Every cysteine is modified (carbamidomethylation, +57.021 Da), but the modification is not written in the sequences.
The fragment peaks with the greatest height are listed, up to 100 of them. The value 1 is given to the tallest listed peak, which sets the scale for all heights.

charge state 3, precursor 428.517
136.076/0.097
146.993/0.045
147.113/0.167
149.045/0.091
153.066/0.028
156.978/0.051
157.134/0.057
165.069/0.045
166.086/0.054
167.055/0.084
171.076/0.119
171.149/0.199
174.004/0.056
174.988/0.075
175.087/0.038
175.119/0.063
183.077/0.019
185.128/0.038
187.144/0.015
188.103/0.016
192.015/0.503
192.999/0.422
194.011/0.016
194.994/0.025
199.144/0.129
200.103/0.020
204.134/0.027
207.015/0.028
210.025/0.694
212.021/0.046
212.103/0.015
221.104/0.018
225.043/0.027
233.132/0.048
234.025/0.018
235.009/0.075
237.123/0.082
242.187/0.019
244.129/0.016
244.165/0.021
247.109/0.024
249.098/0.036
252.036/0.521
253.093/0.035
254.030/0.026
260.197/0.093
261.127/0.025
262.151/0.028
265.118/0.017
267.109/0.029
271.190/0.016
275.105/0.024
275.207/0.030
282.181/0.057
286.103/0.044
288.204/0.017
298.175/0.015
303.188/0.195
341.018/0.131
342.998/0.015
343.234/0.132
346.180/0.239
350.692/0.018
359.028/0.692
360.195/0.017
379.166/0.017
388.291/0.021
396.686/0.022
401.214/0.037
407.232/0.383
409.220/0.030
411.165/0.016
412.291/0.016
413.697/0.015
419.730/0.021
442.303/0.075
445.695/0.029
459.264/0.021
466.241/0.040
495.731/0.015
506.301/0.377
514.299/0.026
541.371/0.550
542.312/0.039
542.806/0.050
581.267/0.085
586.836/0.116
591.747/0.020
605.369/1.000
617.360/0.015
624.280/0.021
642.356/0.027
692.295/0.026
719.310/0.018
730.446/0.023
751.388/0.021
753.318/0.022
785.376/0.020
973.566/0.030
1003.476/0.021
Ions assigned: y1 +K 147.113, y2 +G 204.134, y5 +AM(ox)W(ox) 624.280, y6 +E 753.318, y7^2 +H 445.695, y9^2 +YE 591.747, b2 +TY 265.118, y7-64^2 413.697, b2-18 247.109, a2 237.123, immonium Y 136.076
Rank 1: TYEHEAM(ox)W(ox)GK
ID confidence: 35%
Other contenders: none of these - 65%
Precursor neutral mass: 1282.529 Da

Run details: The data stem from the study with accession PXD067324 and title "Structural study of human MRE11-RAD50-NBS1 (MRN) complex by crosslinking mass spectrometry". Biological source: Homo sapiens. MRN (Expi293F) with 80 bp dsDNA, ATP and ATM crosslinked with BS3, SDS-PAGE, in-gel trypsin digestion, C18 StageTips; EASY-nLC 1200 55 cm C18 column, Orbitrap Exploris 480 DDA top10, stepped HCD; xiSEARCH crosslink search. Recorded for this sample: material: purified recombinant MRN complex with ATM and DNA; strain: Expi293F (expression host); treatment: BS3 crosslinking with 80 bp dsDNA, ATP and ATM; extract: in-gel trypsin digest. Digestion enzyme: trypsin. Acquisition instrument: Orbitrap Exploris 480. The peak lists were processed by MaxQuant, which moves fragments of known charge to their 1+ m/z.